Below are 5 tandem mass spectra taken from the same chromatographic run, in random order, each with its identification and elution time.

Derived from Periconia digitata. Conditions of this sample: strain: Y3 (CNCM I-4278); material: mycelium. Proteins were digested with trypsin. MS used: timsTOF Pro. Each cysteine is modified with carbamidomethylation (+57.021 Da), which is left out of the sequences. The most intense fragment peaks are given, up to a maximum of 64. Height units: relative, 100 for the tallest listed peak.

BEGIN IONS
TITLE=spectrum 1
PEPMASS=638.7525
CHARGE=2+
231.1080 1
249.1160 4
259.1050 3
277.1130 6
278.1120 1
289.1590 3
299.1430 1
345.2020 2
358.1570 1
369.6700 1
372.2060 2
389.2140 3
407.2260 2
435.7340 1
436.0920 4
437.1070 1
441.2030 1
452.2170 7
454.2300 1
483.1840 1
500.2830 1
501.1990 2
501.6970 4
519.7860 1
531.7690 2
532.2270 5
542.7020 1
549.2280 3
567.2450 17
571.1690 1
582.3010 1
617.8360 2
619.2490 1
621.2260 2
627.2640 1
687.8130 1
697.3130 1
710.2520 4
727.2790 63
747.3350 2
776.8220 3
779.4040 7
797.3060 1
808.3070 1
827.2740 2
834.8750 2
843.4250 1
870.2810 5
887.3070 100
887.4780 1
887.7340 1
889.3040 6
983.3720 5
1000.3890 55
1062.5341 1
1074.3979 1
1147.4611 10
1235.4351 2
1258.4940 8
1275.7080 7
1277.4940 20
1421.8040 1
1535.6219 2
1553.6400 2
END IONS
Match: EFLCCDYNR - 99%
Peak annotations: {"887.3070": "y(6)", "727.2790": "y(5)", "1000.3890": "y(7)", "567.2450": "y(4)", "1147.4611": "y(8)", "452.2170": "y(3)", "277.1130": "b(2)", "532.2270": "b(4)-H2O", "870.2810": "y(6)-NH3", "983.3720": "y(7)-NH3", "710.2520": "b(5)", "249.1160": "a(2)", "436.0920": "internal CCD", "549.2280": "y(4)-H2O", "289.1590": "y(2)", "259.1050": "b(2)-H2O", "278.1120": "internal YN"}
Retention time: 19.7 min

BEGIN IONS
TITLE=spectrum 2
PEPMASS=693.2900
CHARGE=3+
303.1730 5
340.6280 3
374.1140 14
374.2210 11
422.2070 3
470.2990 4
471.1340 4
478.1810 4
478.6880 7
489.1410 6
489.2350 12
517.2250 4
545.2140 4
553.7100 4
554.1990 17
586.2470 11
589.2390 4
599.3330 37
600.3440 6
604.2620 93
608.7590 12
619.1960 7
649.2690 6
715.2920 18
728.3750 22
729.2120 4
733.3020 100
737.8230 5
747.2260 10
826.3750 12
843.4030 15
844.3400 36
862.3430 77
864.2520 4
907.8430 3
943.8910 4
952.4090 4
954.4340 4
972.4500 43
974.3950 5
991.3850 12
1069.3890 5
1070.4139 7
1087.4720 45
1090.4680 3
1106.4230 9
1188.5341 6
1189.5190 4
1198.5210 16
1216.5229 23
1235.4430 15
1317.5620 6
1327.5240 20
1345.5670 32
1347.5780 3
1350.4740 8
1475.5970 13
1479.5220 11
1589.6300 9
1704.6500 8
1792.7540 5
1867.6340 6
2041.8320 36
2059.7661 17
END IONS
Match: KVELEEDEDEEEDDAQR - 99%
Peak annotations: {"733.3020": "y(6)", "604.2620": "y(5)", "862.3430": "y(7)", "1087.4720": "b(9)", "972.4500": "b(8)", "599.3330": "b(5)", "844.3400": "y(7)-H2O", "1345.5670": "b(11)", "1216.5229": "b(10)", "728.3750": "b(6)", "1327.5240": "b(11)-H2O", "715.2920": "y(6)-H2O", "1198.5210": "b(10)-H2O", "1235.4430": "y(10)", "843.4030": "b(7)", "374.1140": "internal EED", "991.3850": "y(8)", "608.7590": "b(10)++", "826.3750": "b(7)-NH3", "489.2350": "y(4)", "374.2210": "y(3)", "1479.5220": "y(12)", "586.2470": "y(5)-H2O", "1589.6300": "b(13)", "1106.4230": "y(9)", "1350.4740": "y(11)", "1704.6500": "b(14)", "1317.5620": "a(11)", "489.1410": "internal EDED", "303.1730": "y(2)", "954.4340": "b(8)-H2O", "470.2990": "b(4)", "553.7100": "y(9)++", "422.2070": "b(7)++"}
Retention time: 13.5 min

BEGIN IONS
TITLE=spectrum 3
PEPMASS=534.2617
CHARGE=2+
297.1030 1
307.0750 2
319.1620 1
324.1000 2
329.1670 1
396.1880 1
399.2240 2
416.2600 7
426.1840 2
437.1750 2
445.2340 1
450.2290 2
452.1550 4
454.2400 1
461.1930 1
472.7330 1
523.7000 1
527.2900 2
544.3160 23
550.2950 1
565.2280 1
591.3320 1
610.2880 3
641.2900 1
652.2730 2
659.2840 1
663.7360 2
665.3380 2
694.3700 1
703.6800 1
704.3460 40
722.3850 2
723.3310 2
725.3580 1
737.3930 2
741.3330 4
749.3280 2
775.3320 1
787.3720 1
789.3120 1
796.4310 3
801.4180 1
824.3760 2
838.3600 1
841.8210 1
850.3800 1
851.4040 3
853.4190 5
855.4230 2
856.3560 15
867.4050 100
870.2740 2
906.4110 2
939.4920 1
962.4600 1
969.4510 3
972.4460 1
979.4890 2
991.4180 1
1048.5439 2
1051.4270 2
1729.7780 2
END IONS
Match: SIYCQLGAR - 99%
Peak annotations: {"867.4050": "y(7)", "704.3460": "y(6)", "544.3160": "y(5)", "416.2600": "y(4)", "452.1550": "internal YCQ", "527.2900": "y(5)-NH3", "324.1000": "internal YC", "652.2730": "b(5)", "850.3800": "y(7)-NH3"}
Retention time: 16.9 min

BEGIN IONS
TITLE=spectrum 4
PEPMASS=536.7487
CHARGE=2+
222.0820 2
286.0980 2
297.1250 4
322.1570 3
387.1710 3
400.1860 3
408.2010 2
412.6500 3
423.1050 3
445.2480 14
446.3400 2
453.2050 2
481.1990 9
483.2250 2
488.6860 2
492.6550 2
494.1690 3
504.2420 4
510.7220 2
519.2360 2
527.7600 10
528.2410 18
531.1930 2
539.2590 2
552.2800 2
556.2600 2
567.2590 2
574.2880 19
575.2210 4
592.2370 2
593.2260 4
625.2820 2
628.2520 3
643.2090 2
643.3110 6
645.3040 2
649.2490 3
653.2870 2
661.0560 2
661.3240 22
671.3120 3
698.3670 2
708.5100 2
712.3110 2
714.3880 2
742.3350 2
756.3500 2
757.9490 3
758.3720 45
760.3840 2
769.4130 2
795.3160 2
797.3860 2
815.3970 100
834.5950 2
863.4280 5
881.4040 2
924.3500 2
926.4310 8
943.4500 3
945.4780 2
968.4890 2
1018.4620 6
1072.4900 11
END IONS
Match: EQGPSEGNVR - 99%
Peak annotations: {"815.3970": "y(8)", "758.3720": "y(7)", "661.3240": "y(6)", "574.2880": "y(5)", "528.2410": "prec-NH3++", "445.2480": "y(4)", "1072.4900": "prec", "481.1990": "b(5)-H2O", "926.4310": "y(9)-NH3", "643.3110": "y(6)-H2O", "943.4500": "y(9)", "322.1570": "y(6)-H2O++", "628.2520": "b(6)", "408.2010": "y(8)++", "797.3860": "y(8)-H2O"}
Retention time: 2.0 min

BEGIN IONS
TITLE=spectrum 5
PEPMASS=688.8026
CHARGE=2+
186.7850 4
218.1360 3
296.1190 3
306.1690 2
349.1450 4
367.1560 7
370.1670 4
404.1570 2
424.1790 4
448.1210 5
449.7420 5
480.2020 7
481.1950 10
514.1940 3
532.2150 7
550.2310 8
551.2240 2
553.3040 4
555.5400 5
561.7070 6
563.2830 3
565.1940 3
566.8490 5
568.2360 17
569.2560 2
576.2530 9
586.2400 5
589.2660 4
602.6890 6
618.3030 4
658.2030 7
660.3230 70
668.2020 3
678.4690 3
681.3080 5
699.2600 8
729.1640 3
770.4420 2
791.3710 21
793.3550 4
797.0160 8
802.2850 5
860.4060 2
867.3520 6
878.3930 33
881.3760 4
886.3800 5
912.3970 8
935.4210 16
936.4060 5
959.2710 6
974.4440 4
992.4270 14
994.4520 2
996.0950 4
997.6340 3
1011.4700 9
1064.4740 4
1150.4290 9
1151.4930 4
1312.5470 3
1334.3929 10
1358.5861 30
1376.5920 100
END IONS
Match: EPSAGGSMPAWMR - 99%
Peak annotations: {"1376.5920": "prec", "660.3230": "y(5)", "878.3930": "y(7)", "791.3710": "y(6)", "568.2360": "b(7)-H2O", "935.4210": "y(8)", "992.4270": "y(9)", "481.1950": "b(6)-H2O", "699.2600": "b(8)-H2O", "367.1560": "b(4)-H2O", "867.3520": "b(10)-H2O", "586.2400": "b(7)", "974.4440": "y(9)-H2O", "370.1670": "internal PSAGG", "424.1790": "b(5)-H2O", "563.2830": "y(4)", "296.1190": "b(3)-H2O", "860.4060": "y(7)-H2O"}
Retention time: 27.0 min